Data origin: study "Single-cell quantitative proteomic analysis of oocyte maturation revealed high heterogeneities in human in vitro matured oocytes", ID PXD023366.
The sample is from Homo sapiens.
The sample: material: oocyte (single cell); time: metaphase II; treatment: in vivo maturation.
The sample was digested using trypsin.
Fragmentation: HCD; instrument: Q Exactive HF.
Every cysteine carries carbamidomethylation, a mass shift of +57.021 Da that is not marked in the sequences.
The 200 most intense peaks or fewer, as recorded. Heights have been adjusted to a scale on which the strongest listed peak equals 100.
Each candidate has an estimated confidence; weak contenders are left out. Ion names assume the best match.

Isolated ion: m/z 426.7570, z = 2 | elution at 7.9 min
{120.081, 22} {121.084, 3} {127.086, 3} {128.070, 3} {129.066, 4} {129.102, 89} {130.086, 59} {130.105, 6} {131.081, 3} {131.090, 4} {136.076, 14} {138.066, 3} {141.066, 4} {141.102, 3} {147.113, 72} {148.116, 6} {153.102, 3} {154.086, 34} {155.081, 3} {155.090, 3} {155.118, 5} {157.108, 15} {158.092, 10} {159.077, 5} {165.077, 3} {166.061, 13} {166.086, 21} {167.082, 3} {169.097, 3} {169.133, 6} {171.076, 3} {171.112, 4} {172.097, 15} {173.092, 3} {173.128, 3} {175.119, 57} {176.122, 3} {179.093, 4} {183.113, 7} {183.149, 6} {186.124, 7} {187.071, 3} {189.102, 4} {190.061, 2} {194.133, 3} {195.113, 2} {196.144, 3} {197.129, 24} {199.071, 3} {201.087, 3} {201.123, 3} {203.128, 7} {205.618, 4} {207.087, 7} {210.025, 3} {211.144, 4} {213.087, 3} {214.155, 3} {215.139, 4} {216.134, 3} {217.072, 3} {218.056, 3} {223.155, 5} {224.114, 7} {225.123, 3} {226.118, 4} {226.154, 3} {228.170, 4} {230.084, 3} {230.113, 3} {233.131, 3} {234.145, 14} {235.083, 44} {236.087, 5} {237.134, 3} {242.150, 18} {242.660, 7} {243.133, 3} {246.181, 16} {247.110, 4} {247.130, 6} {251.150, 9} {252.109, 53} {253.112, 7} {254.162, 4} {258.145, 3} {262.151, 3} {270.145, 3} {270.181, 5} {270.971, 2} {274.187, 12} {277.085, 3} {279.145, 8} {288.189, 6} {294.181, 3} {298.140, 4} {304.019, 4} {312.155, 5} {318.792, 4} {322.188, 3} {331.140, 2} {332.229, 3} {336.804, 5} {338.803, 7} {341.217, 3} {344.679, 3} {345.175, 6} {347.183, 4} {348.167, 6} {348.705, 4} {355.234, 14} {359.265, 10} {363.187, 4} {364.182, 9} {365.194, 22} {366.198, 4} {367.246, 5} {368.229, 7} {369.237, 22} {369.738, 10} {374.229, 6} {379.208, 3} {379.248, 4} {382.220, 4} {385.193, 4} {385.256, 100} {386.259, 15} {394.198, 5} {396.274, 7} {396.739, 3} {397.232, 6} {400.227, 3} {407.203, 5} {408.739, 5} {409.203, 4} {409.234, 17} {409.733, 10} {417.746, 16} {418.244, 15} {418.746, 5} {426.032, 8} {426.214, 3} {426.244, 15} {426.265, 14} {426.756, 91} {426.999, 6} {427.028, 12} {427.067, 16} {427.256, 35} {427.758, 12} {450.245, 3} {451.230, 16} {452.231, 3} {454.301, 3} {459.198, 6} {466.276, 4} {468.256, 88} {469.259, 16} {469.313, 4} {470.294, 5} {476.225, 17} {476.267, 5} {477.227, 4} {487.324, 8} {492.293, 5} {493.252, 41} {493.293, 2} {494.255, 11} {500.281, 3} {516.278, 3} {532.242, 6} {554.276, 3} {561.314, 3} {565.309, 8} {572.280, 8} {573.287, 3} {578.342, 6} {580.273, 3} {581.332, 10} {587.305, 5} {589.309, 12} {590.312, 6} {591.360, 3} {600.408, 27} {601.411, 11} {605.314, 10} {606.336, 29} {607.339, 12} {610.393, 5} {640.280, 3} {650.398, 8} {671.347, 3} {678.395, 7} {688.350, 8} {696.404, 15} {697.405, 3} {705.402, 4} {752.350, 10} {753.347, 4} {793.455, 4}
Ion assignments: y1 (147.113), y2 (246.181), y3 (359.265), y4 (487.324), y5 (600.408), y6 2+ (369.237), b2 (252.109), b3 (365.194), b4 (493.252), b4 2+ (247.130), b5 (606.336), b6 (705.402), y1-H2O (129.102), y1-NH3 (130.086), y2-H2O (228.170), y4-H2O (469.313), y4-NH3 (470.294), b2-NH3 (235.083), b3-H2O (347.183), b3-NH3 (348.167), b4-NH3 (476.225), b5-NH3 (589.309), a2 (224.114), a5 (578.342), precursor-NH3 2+ (417.746), int QLV (341.217), int IQL (355.234), int HIQ (379.208), int IQLV (454.301), int HIQL (492.293), y1-H2O M+1 (130.105), y1-NH3 M+1 (131.090), y1 M+1 (148.116), b2-NH3 M+1 (236.087), b2 M+1 (253.112), b3 M+1 (366.198), y6 2+ M+1 (369.738), precursor-NH3 2+ M+1 (418.244), precursor-NH3 2+ M+2 (418.746), b4-NH3 M+1 (477.227), int HIQL M+1 (493.293), b4 M+1 (494.255), b5-NH3 M+1 (590.312), y5 M+1 (601.411), b5 M+1 (607.339)
Sequence: NHIQLVK at M+1 - 0.90
Mods: none | Molecular formula: C38H66N12O10 | Observed mass: 851.499 Da (M+1 peak) | Stretches of unproven order: none
Looks chimeric with: RPVDPIR (2+), giving y1 (175.119), b2 (254.162), y3 (385.256), b4 (468.256), y4 (500.281), b5 (565.309), b6 (678.395), y6 (696.404)